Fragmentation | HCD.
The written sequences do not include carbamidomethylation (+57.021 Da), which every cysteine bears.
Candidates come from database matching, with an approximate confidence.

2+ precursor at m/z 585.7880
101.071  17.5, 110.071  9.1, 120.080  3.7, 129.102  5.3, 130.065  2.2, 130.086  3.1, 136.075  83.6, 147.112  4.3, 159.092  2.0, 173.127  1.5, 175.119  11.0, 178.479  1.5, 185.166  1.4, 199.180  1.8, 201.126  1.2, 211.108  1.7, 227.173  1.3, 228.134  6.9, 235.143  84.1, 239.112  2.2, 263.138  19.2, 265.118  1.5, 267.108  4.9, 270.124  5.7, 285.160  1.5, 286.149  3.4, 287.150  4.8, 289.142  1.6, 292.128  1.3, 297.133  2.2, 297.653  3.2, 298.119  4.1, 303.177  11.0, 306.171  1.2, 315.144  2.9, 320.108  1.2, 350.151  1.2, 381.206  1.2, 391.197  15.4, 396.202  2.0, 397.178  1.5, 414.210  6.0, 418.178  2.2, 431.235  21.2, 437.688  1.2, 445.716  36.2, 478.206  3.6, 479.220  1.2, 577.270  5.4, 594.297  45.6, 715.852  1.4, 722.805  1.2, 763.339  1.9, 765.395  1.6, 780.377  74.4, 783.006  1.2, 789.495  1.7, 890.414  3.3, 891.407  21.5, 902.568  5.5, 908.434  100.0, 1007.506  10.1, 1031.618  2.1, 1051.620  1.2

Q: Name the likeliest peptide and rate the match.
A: YVQWYQQR (confidence 0.99)

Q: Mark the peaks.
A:
mz,ion
101.07,immonium Q
136.08,immonium Y
159.09,immonium W
175.12,y1
228.13,int. VQ
235.14,a2
263.14,b2
286.15,y2-NH3
287.15,int. QW-CO
289.14,y4-NH3(2+)
292.13,int. YQ
297.65,y4(2+)
303.18,y2
315.14,int. QW
350.15,int. WY
391.20,b3
414.21,y3-NH3
431.24,y3
478.21,int. QWY
577.27,b4
594.30,y4
780.38,y5
891.41,y6-NH3
908.43,y6
1007.51,y7

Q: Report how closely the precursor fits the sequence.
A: Theoretical m/z 585.7882; mass error -0.3 ppm.

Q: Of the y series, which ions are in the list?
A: y1, y2, y3, y4, y5, y6 and y7.

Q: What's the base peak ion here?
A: The signal at m/z 908.434 corresponds to y6, namely the last 6 residues (QWYQQR), charge 1+.

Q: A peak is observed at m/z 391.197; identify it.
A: m/z 391.197 is labelled b3, which refers to the first 3 residues (YVQ), charge 1+.